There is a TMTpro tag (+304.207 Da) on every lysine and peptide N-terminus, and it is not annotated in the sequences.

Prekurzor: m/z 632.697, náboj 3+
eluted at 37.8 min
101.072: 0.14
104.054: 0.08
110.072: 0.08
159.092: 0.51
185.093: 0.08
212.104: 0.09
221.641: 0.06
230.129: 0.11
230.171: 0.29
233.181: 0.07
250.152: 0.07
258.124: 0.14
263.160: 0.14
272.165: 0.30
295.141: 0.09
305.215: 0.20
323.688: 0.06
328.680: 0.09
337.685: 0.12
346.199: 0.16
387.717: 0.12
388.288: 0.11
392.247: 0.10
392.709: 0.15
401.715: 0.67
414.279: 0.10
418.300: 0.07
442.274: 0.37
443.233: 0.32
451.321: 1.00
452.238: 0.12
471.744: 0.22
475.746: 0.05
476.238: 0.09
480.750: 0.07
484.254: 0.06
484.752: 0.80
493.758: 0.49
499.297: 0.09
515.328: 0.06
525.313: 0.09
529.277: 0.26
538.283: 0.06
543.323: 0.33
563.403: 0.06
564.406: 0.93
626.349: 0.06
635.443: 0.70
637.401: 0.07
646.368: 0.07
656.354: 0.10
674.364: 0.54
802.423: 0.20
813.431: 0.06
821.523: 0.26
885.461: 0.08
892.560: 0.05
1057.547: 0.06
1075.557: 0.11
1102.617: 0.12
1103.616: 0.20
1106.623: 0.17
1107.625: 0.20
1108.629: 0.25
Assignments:
451.321 y1
564.406 y2
635.443 y3
821.523 y4
892.560 y5
442.274 b1
221.641 b1++
543.323 b2
272.165 b2++
674.364 b3
337.685 b3++
802.423 b4
401.715 b4++
452.238 b5++
1075.557 b7
538.283 b7++
525.313 b2-H2O
263.160 b2-H2O++
656.354 b3-H2O
328.680 b3-H2O++
392.709 b4-H2O++
885.461 b5-H2O
443.233 b5-H2O++
493.758 b6-H2O++
1057.547 b7-H2O
529.277 b7-H2O++
414.279 a1
515.328 a2
646.368 a3
230.129 internal AW-CO
258.124 internal AW
101.072 immonium Q
104.054 immonium M
110.072 immonium H
159.092 immonium W
305.215 cleaved tag
Best candidate: HTMQTTAWALK
How sure: 99%
Elemental formula: C73[13C]14H140N18[15N]4O22S
Monoisotopic mass: 1895.0584 Da
Matched intensity: 70%
From protein: Perilipin-1 (Plin1, Q8CGN5)
Position in protein: 231-241
Species: Mus musculus
Observed mass: 1895.069 Da
Order taken from the database: none

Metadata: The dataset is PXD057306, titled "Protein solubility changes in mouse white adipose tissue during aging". The specimen is from Mus musculus. Sample conditions: run type: fraction series; material: white adipose tissue; fraction: basic pH reverse phase fraction 40. Proteins were digested with trypsin. The measurements used Q Exactive HF as the mass spectrometer and HCD for fragmentation.